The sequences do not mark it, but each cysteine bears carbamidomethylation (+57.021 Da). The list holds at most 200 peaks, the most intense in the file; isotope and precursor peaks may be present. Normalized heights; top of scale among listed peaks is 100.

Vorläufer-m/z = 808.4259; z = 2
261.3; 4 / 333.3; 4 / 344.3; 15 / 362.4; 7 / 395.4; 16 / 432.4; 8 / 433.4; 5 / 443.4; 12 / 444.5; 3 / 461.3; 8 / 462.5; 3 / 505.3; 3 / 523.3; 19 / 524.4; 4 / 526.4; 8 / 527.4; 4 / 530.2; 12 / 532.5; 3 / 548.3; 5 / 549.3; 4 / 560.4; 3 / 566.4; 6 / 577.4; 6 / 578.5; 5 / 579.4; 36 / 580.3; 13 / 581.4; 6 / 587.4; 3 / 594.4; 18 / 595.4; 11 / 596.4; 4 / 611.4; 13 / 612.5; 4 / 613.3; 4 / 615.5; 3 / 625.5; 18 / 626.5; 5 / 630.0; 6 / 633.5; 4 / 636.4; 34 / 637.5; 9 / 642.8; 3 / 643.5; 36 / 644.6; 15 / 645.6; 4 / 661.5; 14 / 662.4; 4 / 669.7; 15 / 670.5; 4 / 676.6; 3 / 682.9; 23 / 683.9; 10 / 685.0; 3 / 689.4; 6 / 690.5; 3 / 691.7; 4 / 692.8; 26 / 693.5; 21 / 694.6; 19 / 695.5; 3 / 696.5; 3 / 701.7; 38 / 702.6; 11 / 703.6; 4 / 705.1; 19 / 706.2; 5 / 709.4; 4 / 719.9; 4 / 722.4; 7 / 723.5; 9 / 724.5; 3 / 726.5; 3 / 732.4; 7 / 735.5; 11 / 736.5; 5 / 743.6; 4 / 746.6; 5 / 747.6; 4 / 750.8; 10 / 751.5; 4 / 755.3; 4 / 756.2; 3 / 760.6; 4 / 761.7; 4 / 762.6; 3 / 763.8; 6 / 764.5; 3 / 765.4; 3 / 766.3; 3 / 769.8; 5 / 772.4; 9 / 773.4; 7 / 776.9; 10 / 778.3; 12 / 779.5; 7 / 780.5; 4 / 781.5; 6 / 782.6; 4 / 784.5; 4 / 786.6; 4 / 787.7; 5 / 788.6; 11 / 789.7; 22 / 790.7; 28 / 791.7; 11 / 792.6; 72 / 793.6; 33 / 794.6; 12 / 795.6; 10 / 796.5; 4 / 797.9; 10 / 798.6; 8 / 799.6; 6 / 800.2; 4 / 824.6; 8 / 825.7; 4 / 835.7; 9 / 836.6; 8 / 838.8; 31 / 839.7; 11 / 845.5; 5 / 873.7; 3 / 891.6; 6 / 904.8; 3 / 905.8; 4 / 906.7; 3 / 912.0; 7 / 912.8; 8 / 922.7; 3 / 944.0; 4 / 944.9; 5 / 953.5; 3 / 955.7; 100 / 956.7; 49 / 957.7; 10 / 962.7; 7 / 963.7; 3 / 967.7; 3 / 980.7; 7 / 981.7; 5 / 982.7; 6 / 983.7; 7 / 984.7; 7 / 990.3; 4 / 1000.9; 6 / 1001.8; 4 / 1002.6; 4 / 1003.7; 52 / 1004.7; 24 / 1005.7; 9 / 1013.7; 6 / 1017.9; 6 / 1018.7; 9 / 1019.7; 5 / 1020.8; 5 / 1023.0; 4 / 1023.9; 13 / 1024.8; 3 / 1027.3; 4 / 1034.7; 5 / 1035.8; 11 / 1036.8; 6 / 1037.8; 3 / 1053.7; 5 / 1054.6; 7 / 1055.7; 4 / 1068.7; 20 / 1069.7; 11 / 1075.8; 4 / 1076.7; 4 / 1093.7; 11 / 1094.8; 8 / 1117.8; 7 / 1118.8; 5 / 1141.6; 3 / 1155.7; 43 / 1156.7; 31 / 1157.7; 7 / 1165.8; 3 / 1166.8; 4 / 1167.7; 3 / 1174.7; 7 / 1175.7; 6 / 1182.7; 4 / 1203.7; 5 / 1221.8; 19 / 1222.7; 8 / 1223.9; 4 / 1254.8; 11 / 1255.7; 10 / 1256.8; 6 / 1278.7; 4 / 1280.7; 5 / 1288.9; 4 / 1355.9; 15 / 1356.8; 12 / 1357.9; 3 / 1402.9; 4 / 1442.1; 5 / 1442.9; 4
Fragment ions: 261.3: b2, 344.3: b3-H2O, 362.4: b3, 395.4: y3, 443.4: b4-H2O, 444.5: b4-H2O M+1, 461.3: b4, 462.5: b4 M+1, 523.3: y4, 524.4: y4 M+1, 530.2: b5-H2O, 548.3: b5, 633.5: a6, 636.4: y5, 637.5: y5 M+1, 643.5: b6-H2O, 644.6: b6-H2O M+1, 661.5: b6, 662.4: b6 M+1, 735.5: y6, 736.5: y6 M+1, 792.6: y7, 793.6: y7 M+1, 824.6: b7, 825.7: b7 M+1, 955.7: y8, 956.7: y8 M+1, 962.7: b9-H2O, 963.7: b9-H2O M+1, 980.7: b9, 981.7: b9 M+1, 1068.7: y9, 1069.7: y9 M+1, 1093.7: b10, 1094.8: b10 M+1, 1155.7: y10, 1156.7: y10 M+1, 1221.8: b11, 1222.7: b11 M+1, 1254.8: y11, 1255.7: y11 M+1, 1278.7: b12, 1355.9: y12, 1356.8: y12 M+1
ID: PYTVSIYGVIQGYR [0.99]
Modified residues: none
Formula: C76H114N18O21
Theoretical neutral mass: 1614.8406 Da
Bond coverage: 11 of 13

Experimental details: Sample origin: Homo sapiens. Experimental condition: material: carotid atherosclerotic plaque tissue; clinical group: carotid atherosclerosis; method: SDS-PAGE in-gel tryptic digest, label-free LC-MS/MS; fraction: gel band 1. Enzymatic digestion was performed using trypsin. Fragmentation mode: CID. MS2 resolution: low (0.5 m/z tolerance).